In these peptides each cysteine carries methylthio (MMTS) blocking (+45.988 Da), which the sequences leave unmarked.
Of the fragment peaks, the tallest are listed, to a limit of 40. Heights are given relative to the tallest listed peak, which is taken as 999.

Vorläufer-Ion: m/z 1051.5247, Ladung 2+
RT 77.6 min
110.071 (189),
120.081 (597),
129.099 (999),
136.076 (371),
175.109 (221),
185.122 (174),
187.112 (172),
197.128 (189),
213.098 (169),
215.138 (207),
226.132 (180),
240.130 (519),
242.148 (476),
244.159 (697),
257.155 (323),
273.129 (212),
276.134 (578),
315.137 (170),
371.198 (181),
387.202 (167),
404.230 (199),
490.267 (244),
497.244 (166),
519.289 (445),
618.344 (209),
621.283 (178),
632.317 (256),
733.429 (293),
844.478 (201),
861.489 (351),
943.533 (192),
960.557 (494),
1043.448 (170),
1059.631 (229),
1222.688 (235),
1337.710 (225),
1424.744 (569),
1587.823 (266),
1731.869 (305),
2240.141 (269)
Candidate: GAIEGSYSDYVVQTLFQKP
Confidence in the match: 99%
Modifications: none; Elemental formula: C96H144N22O31; Precursor error: -0.9 ppm; Matched intensity: 55%; Backbone bonds with an ion: 11 of 18; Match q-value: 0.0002; Protein: Inter-alpha-trypsin inhibitor heavy chain H2-like isoform X5 (ITIH2, A0AAD8CL43); Location: 217-235; Residues whose order the peaks leave open: G1-I3, G5-S6, T14-L15, F16-P19
Ions assigned:
110.071 (189) (?),
120.081 (597) (imm. F),
129.099 (999) (?),
136.076 (371) (imm. Y),
175.109 (221) (?),
185.122 (174) (?),
187.112 (172) (?),
197.128 (189) (?),
213.098 (169) (?),
215.138 (207) (?),
226.132 (180) (?),
240.130 (519) (?),
242.148 (476) (b3),
244.159 (697) (?),
257.155 (323) (?),
273.129 (212) (?),
276.134 (578) (int FQ),
315.137 (170) (?),
371.198 (181) (b4),
387.202 (167) (?),
404.230 (199) (int FQK),
490.267 (244) (int YVVQ),
497.244 (166) (b6-H2O),
519.289 (445) (y4),
618.344 (209) (?),
621.283 (178) (?),
632.317 (256) (?),
733.429 (293) (y6),
844.478 (201) (y7-NH3),
861.489 (351) (y7),
943.533 (192) (y8-NH3),
960.557 (494) (y8),
1043.448 (170) (b10),
1059.631 (229) (y9),
1222.688 (235) (y10),
1337.710 (225) (y11),
1424.744 (569) (y12),
1587.823 (266) (y13),
1731.869 (305) (y15),
2240.141 (269) (?)

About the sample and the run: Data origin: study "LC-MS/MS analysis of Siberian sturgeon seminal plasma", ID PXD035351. The sample comes from Acipenser baerii. Proteomic characterisation of seminal plasma from mature male Siberian sturgeon after hormone-induced spermiation, combining gel-free LC-MS/MS with 2DE and blue native/SDS-PAGE. There are no experimental groups; six males were sampled and each sample was acquired over several MS1 scan ranges. Recorded for this sample: material: seminal plasma; treatment: LH-RH injection. Proteins were cut into peptides with trypsin. Data were collected on Orbitrap Exploris 480.